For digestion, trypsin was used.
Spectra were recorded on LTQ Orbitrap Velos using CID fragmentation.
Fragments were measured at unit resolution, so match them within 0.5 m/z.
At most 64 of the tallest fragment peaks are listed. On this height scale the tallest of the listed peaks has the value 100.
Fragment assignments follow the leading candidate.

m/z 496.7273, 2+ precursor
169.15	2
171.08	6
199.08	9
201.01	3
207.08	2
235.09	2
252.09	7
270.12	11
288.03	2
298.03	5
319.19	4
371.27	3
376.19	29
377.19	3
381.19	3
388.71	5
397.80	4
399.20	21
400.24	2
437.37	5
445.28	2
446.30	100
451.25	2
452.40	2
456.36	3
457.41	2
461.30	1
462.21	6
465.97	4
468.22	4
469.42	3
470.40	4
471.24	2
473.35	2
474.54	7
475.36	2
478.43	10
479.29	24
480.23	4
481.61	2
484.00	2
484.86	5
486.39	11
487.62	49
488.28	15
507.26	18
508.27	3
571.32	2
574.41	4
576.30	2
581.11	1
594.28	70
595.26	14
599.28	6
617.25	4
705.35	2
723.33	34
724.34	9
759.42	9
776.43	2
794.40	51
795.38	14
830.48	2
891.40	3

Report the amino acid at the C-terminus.
R = arginine.

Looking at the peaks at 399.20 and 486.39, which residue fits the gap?
The peaks are 87.19 apart, matching serine (S) with residue mass 87.03.

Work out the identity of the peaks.
171.08	a2
199.08	b2
252.09	b3-H2O
270.12	b3
319.19	y3
371.27	a4
376.19	y4
377.19	y4 M+1
381.19	b4-H2O
397.80	y8++
399.20	b4
400.24	b4 M+1
446.30	y9++
468.22	b5-H2O
486.39	b5
487.62	prec-H2O++
507.26	y5
508.27	y5 M+1
576.30	y6-H2O
594.28	y6
595.26	y6 M+1
599.28	b6-H2O
617.25	b6
705.35	y7-H2O
723.33	y7
724.34	y7 M+1
794.40	y8
795.38	y8 M+1
891.40	y9

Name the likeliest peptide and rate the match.
TPAESMGSGR 99%

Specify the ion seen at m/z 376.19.
m/z 376.19: y4, the last 4 residues (GSGR), charge 1+.

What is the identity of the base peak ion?
The ion y9++ gives the peak at m/z 446.30; it corresponds to the last 9 residues (PAESMGSGR), charge 2+.

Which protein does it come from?
Large ribosomal subunit protein uL4 (rpl4, A0A8T5C0P7), residues 56 to 65 (not unique: other genes encoding it, 1).